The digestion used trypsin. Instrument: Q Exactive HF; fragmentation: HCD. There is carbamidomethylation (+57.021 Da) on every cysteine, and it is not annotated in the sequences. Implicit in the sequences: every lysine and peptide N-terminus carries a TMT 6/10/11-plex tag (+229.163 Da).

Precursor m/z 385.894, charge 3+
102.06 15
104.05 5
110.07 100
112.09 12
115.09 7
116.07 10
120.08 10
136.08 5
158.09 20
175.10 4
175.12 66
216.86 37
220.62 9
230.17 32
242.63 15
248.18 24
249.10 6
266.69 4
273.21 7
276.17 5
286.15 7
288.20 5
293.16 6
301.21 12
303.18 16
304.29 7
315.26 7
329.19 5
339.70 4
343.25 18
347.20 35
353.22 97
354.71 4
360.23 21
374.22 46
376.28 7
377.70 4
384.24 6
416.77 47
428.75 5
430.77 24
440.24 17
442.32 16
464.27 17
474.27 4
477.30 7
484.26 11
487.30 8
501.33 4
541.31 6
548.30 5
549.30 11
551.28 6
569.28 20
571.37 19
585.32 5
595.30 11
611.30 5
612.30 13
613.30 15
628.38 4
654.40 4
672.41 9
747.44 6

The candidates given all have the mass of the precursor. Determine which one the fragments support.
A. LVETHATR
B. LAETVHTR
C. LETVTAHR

Option A, LVETHATR. Matched b and y ions: 11 for A, 3 for B and 5 for C.

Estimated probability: 0.99
Peak annotations: 175.12 [y1], 276.17 [y2], 347.20 [y3], 484.26 [y4], 242.63 [y4++], 585.32 [y5], 293.16 [y5++], 343.25 [b1], 442.32 [b2], 571.37 [b3], 672.41 [b4], 158.09 [y1-NH3], 329.19 [y3-H2O], 654.40 [b4-H2O], 315.26 [a1], 102.06 [imm E], 110.07 [imm H], 112.09 [imm R-NH3], 230.17 [cleaved tag]